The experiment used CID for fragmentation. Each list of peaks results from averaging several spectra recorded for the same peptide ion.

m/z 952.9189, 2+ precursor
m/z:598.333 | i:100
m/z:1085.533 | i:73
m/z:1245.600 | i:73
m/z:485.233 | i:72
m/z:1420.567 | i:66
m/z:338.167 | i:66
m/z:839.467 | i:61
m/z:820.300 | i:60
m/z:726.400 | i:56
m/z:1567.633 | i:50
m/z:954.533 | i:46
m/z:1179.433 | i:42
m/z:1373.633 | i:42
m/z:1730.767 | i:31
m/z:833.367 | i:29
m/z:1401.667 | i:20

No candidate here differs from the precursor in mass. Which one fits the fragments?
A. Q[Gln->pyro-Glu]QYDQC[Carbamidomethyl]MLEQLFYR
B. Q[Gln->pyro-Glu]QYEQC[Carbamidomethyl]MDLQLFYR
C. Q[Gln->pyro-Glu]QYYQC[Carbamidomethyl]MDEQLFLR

Option B. Matched b and y ion counts: 8 for A, 14 for B and 2 for C.

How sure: confident
Fragment assignments: 338.167 = y2, 485.233 = y3, 598.333 = y4, 726.400 = y5, 820.300 = b6, 833.367 = y12(2+), 839.467 = y6, 954.533 = y7, 1085.533 = y8, 1179.433 = b9, 1245.600 = y9, 1373.633 = y10, 1420.567 = b11, 1567.633 = b12, 1730.767 = b13